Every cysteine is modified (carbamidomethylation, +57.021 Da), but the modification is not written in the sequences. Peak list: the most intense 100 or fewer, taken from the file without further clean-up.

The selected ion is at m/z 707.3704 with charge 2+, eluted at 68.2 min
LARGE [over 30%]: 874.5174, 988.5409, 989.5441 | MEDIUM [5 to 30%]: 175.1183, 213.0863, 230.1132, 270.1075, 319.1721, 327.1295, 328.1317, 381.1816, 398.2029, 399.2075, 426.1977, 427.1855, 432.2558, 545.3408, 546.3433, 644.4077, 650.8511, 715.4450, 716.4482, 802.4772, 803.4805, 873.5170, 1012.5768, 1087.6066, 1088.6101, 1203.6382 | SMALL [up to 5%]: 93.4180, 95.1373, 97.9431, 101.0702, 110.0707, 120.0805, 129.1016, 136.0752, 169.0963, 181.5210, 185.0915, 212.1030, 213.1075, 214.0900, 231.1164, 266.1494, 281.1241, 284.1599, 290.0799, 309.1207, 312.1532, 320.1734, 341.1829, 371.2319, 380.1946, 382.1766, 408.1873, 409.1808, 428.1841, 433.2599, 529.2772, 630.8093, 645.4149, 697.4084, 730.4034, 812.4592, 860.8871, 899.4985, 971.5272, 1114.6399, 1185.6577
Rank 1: GGPDVDASAVILGSR, probability 0.99
Mods: none; Error: +0.2 ppm; Intensity explained: 42%; Bonds covered: 11 of 14; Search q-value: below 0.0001; Protein: Rhoptry neck protein RON5 (RON5, S8ERS3); Species: Toxoplasma gondii; Residues whose order the peaks leave open: G1-P3, G13-S14
Fragment ions: 175.1183: y1; 212.1030: b3; 230.1132: int. ASA; 231.1164: int. ASA+i; 270.1075: int. GPD; 309.1207: b4-18; 312.1532: int. PDV; 319.1721: y3; 320.1734: y3+i; 327.1295: b4; 328.1317: b4+i; 398.2029: a5; 399.2075: a5+i; 408.1873: b5-18; 426.1977: b5; 432.2558: y4; 433.2599: y4+i; 545.3408: y5; 546.3433: y5+i; 644.4077: y6; 645.4149: y6+i; 715.4450: y7; 802.4772: y8; 873.5170: y9; 988.5409: y10; 1087.6066: y11

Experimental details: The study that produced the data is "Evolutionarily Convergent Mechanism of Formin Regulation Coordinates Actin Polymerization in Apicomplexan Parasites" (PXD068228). The sample analysed here came from Toxoplasma gondii ME49. Sample conditions: strain: ME49; extract: in-gel tryptic digest. The proteins were cleaved with trypsin. Mass spectrometer: Orbitrap Eclipse.